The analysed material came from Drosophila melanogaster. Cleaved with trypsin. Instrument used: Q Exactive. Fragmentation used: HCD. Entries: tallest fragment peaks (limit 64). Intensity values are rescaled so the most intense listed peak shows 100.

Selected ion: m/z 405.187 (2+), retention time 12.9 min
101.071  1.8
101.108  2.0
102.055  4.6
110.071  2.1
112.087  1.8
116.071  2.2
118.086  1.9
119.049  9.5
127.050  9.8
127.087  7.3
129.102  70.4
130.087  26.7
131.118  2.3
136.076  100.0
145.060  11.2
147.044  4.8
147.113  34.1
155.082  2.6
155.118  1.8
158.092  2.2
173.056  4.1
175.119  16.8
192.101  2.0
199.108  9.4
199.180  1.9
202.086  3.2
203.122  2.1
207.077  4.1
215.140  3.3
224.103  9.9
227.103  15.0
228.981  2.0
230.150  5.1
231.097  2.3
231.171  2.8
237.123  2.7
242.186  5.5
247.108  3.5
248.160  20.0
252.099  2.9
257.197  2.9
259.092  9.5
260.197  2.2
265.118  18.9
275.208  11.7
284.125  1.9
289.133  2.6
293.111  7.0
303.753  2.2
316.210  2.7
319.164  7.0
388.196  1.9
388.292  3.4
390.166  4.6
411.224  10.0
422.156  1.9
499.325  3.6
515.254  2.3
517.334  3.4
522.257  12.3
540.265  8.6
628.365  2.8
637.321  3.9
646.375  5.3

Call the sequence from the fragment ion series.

Precursor m/z = 405.187, charge = 2+, neutral mass = 808.359 Da.

Here is the y series, read from the C-terminus and starting from water plus a proton (19.018):
y1 147.113: +128.095 = K
y2 248.160: +101.047 = T
y3 411.224: +163.064 = Y
y4 540.265: +129.041 = E
y5 637.321: +97.056 = P
Last y ion to MH+: 172.05 = possibly D + G (order not shown)

Result: (172.05 Da)PEYTK, incomplete where a mass is shown.

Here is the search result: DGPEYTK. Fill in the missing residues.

The gap of 172.05 is DG, calculated 172.048.
Total: 808.360 Da calculated, 808.359 Da from the precursor.

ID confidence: 95%
Annotation:
Y immonium	136.08
y1-H2O	129.10
y1	147.11
y1-NH3	130.09
y2	248.16
internal YT	265.12
internal PE	227.10
y4-H2O	522.26
a2	145.06
y3	411.22
internal PE-CO	199.11
y4	540.27
internal GP-CO	127.09
y5++	319.16
internal EY	293.11
y2-H2O	230.15
internal PEY	390.17
E immonium	102.06
b2	173.06
y5	637.32
internal YT-H2O	247.11
b3-H2O	252.10
internal YT-CO	237.12
internal GP	155.08
K immonium	101.11
internal GPE	284.13